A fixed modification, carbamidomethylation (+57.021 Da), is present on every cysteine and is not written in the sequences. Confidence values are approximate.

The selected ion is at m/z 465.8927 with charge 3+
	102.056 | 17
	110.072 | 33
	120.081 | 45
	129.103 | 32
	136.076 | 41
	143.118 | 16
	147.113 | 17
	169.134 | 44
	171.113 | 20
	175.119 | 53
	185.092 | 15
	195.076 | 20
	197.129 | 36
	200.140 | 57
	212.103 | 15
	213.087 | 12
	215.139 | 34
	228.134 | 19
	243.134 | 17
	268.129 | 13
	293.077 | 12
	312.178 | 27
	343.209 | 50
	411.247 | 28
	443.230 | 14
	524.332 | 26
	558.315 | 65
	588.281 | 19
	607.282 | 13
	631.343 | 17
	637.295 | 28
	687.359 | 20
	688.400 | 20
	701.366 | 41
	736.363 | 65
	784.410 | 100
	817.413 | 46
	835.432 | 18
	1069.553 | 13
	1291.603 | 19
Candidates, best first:
  NPDPSTPEFVHR [confident]
Modifications: none
Elemental formula: C61H90N18O20
Precursor mass error: -1.1 ppm
Explained intensity: 37%
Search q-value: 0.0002
Precursor neutral mass: 1394.656 Da
Stretches of unproven order: N1-P2, P4-S5
Annotation: 784.410 y6; 558.315 y4; 175.119 y1; 120.081 F immonium; 110.072 H immonium; 411.247 y3; 312.178 y2; 195.076 b2-NH3; 687.359 y5; 102.056 E immonium; 212.103 b2; 443.230 y7(2+); 1069.553 y9

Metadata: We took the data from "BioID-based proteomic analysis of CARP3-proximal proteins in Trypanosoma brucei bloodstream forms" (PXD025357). The material is from Trypanosoma brucei. Experimental condition: material: cells; time: bloodstream form. Protein cleavage by trypsin. Analysis was carried out on Q Exactive. Processing: isotope clusters collapsed and converted to charge 1; other peaks left as measured.